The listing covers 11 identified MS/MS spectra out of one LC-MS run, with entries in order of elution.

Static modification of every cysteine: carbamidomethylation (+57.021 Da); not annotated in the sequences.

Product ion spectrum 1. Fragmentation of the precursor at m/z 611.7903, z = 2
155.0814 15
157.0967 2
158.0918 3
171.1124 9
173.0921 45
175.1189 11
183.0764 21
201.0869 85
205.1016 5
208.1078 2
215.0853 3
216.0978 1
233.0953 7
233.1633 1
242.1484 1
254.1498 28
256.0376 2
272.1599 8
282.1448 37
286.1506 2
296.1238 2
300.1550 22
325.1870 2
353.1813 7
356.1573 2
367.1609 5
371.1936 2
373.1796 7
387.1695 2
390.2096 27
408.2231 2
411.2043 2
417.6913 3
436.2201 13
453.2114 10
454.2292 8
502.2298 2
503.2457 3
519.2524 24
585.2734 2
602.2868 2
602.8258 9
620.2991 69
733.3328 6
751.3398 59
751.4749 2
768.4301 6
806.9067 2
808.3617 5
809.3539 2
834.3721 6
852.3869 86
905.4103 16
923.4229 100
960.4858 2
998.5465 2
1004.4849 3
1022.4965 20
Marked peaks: 158.0918 -> y1-17; 171.1124 -> internal-AV; 173.0921 -> a2; 175.1189 -> y1; 183.0764 -> b2-18; 201.0869 -> b2; 205.1016 -> internal-TM-28; 215.0853 -> internal-TM-18; 216.0978 -> internal-SQ; 233.0953 -> internal-TM; 242.1484 -> internal-AVA; 272.1599 -> a3; 282.1448 -> b3-18; 286.1506 -> y2-17; 300.1550 -> b3; 353.1813 -> b4-18; 371.1936 -> b4; 373.1796 -> y3-17; 390.2096 -> y3; 417.6913 -> y7-18^2; 453.2114 -> y8-18^2; 454.2292 -> b5-18; 502.2298 -> y4-17; 519.2524 -> y4; 585.2734 -> b6-18; 602.2868 -> y5-18; 620.2991 -> y5; 733.3328 -> y6-18; 751.3398 -> y6; 834.3721 -> y7-18; 852.3869 -> y7; 905.4103 -> y8-18; 923.4229 -> y8; 1004.4849 -> y9-18; 1022.4965 -> y9
Candidates, best first:
- EAVATMTESQR	99%

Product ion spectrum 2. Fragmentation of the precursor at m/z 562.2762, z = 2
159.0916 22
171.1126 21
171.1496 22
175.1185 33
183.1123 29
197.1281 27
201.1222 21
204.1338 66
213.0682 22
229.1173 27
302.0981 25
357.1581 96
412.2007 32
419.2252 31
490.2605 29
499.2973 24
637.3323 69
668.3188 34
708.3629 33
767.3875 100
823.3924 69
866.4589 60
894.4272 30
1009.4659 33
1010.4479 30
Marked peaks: 204.1338 -> y2; 357.1581 -> b3; 668.3188 -> y6; 767.3875 -> y7; 866.4589 -> y8
Candidates, best first:
- CPVVYDSVGK	90%
Probable second peptide in the scan: IDGEAFAGGSAK [z=2] - 229.1173 -> b2; 419.2252 -> y5; 490.2605 -> y6; 637.3323 -> y7; 708.3629 -> y8; 894.4272 -> y10

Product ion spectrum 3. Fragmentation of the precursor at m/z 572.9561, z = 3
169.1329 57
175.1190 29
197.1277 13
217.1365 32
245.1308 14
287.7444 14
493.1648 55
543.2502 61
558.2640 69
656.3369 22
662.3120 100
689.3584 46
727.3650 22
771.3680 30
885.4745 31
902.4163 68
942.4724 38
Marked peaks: 175.1190 -> y1; 543.2502 -> b6; 656.3369 -> b7; 662.3120 -> y6; 727.3650 -> b8; 942.4724 -> b10
Candidates, best first:
- KGGDGQLASQITEEGAR	90%

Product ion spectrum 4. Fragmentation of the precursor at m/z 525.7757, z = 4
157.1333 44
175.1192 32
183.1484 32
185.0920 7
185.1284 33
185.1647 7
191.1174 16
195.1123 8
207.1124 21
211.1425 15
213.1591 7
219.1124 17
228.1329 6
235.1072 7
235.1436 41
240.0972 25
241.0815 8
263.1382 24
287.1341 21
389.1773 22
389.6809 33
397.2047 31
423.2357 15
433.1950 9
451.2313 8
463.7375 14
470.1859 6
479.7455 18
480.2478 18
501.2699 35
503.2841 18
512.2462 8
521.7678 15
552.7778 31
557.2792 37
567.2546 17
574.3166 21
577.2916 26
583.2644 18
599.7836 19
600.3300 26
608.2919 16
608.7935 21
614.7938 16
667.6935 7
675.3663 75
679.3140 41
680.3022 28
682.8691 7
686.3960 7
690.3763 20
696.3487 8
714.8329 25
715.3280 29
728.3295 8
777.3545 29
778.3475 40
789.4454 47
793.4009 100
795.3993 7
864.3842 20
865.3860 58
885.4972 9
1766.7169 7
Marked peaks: 479.7455 -> b9^2; 480.2478 -> b9^2 iso1; 501.2699 -> b5; 503.2841 -> y4; 574.3166 -> y5; 599.7836 -> b11-17^2; 600.3300 -> b6; 608.2919 -> b11^2; 608.7935 -> b11^2 iso1; 675.3663 -> y6; 885.4972 -> y8
Candidates, best first:
- KGESVVKDDEQPLTANLEK	90%
Probable second peptide in the scan: ALSPNDFER [z=2] - 175.1192 -> y1; 185.1284 -> b2; 451.2313 -> y3; 680.3022 -> y5; 777.3545 -> y6; 864.3842 -> y7

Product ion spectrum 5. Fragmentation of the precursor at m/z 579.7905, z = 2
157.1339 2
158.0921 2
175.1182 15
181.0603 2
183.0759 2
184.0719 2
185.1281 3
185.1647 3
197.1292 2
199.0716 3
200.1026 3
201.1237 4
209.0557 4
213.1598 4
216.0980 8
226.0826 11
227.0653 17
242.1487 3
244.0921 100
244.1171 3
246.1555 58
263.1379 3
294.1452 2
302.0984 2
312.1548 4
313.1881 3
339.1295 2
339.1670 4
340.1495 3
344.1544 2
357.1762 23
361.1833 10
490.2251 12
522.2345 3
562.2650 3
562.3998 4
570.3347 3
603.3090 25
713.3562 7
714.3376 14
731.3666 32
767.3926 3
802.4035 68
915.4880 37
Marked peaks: 157.1339 -> internal-LA-28; 158.0921 -> y1-17; 175.1182 -> y1; 185.1281 -> internal-LA; 200.1026 -> internal-AQ; 216.0980 -> a2; 226.0826 -> b2-18; 227.0653 -> b2-17; 242.1487 -> internal-QL; 244.0921 -> b2; 246.1555 -> y2; 313.1881 -> internal-QLA; 339.1670 -> b3-18; 340.1495 -> b3-17; 344.1544 -> y3-17; 357.1762 -> b3; 361.1833 -> y3; 490.2251 -> y4; 603.3090 -> y5; 713.3562 -> y6-18; 714.3376 -> y6-17; 731.3666 -> y6; 802.4035 -> y7; 915.4880 -> y8
Candidates, best first:
- DQLAQLEDAR	99%

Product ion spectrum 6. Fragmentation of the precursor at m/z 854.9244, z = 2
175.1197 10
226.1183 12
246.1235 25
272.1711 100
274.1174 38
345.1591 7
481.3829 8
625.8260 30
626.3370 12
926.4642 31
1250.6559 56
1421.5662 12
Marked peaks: 175.1197 -> y1; 226.1183 -> internal-PQ; 246.1235 -> a2; 274.1174 -> b2; 345.1591 -> b3; 625.8260 -> y11^2; 926.4642 -> y8; 1250.6559 -> y11
Candidates, best first:
- SWANPQVSHDELVAR	90%

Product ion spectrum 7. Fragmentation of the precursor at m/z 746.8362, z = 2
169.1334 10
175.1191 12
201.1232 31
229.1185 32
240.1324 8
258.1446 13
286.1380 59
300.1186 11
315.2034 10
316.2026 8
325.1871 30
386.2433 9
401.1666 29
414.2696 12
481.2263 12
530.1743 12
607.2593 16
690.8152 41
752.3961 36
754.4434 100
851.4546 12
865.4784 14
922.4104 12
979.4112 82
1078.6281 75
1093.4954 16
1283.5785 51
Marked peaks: 258.1446 -> a3; 286.1380 -> b3; 401.1666 -> b4; 607.2593 -> y5; 922.4104 -> y8; 979.4112 -> y9
Candidates, best first:
- GDLDLGSLDSEEDK	90%

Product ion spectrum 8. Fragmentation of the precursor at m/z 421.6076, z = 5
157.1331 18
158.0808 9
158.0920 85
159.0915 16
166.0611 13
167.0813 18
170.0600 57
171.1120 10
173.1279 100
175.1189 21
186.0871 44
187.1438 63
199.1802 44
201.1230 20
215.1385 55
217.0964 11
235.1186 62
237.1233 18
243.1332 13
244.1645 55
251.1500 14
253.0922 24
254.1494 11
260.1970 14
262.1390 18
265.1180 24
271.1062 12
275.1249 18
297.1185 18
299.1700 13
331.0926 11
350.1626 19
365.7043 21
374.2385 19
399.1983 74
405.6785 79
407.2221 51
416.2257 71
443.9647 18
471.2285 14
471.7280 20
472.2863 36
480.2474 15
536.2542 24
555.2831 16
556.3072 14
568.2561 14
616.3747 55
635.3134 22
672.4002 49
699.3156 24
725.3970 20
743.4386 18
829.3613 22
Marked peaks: 158.0920 -> a2; 186.0871 -> b2; 262.1390 -> y2; 299.1700 -> b3; 350.1626 -> y5^2; 399.1983 -> y3; 405.6785 -> y6-18^2; 471.2285 -> y7^2; 536.2542 -> y4; 635.3134 -> internal-PHISAE; 699.3156 -> y5
Candidates, best first:
- NALEPHISAETLEYHHDK	90%

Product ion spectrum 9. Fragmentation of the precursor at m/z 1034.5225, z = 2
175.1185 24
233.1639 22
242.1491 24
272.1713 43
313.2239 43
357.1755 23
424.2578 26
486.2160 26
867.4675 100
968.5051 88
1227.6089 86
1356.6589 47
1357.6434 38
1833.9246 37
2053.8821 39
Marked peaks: 175.1185 -> y1; 242.1491 -> b3; 272.1713 -> y2; 357.1755 -> internal-AGVE; 867.4675 -> y8; 968.5051 -> y9; 1227.6089 -> y11; 1356.6589 -> y12
Candidates, best first:
- LAGVEEIECVTPDLNGVPR	90%

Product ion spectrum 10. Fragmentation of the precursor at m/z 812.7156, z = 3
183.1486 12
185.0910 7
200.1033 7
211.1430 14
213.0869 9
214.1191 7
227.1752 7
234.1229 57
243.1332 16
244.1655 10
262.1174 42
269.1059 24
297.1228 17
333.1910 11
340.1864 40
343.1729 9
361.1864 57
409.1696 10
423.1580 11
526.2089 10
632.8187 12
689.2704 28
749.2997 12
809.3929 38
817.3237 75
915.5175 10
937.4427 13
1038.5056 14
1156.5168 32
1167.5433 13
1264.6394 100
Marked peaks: 269.1059 -> b2; 333.1910 -> y2; 340.1864 -> internal-PLE; 409.1696 -> b6^2; 526.2089 -> b4; 689.2704 -> b5; 809.3929 -> y6; 817.3237 -> b6; 937.4427 -> y7; 1038.5056 -> y8; 1156.5168 -> b9; 1167.5433 -> y9
Candidates, best first:
- MHEQYQPLEIETQAQNYWK	99%

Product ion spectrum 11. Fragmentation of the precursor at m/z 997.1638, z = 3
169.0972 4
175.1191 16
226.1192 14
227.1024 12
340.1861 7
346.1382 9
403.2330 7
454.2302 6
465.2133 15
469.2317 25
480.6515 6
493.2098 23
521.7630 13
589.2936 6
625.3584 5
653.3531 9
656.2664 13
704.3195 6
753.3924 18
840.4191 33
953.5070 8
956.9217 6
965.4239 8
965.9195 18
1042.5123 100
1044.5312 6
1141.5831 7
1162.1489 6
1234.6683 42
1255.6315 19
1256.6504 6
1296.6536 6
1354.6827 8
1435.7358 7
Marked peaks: 175.1191 -> y1; 340.1861 -> internal-LPE; 403.2330 -> y3; 454.2302 -> internal-PQID; 469.2317 -> internal-PELE; 521.7630 -> y9^2; 589.2936 -> y5; 625.3584 -> a6; 653.3531 -> b6; 704.3195 -> y6; 1042.5123 -> y9; 1141.5831 -> y10; 1255.6315 -> y11; 1354.6827 -> y12
Candidates, best first:
- ALPELEPSSVFSSYQVNVPQIDADIDR	90%

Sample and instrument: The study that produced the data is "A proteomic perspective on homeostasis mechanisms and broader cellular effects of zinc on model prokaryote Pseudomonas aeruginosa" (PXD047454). Species of origin: Pseudomonas aeruginosa PAO1. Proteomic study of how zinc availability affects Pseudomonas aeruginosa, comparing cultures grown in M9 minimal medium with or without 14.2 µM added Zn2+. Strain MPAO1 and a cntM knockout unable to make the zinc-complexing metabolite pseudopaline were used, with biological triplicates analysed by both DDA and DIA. The sample: material: cells; medium: M9 minimal medium; time: 16 h (mid-log phase). The digest was prepared with trypsin. Measured on Q Exactive.